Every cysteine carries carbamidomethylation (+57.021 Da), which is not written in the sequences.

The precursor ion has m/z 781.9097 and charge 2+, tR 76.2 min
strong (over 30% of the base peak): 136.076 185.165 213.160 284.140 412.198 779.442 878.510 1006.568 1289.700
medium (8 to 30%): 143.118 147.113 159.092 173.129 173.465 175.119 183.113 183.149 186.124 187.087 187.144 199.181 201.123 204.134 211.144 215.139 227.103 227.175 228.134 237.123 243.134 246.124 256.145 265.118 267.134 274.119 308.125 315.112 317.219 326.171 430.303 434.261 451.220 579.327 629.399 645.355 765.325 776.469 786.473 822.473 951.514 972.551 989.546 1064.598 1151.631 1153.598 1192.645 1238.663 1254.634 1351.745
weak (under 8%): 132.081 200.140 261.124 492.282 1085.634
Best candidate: SWPWQVSLQYLR
Probability correct: 99%
Modified residues: none; Elemental formula: C75H107N19O18; Mass error: +0.4 ppm; Explained intensity: 37%; Backbone bonds with an ion: 7 of 11; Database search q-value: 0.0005; Peptide ends: one end was not made by the enzyme
Ions assigned: 175.119 [y1 +R], 579.327 [y4 +QYL], 779.442 [y6 +SL], 878.510 [y7 +V], 1006.568 [y8 +Q], 1192.645 [y9 +W], 1289.700 [y10 +P], 645.355 [y10²⁺], 274.119 [b2 +SW], 989.546 [y8-NH3], 246.124 [a2], 412.198 [internal-PWQ], 136.076 [immonium Y], 159.092 [immonium W]

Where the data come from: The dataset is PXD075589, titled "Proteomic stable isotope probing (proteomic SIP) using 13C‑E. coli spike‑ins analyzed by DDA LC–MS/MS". Sample details: organism: mouse gut microbiome with Escherichia coli spike-in; material: feces peptides spiked with E. coli peptides; treatment: 13C-labeled E. coli peptide spike-in; dose: 2 atom% 13C. The digestion used trypsin. Acquisition: HCD on Orbitrap Fusion.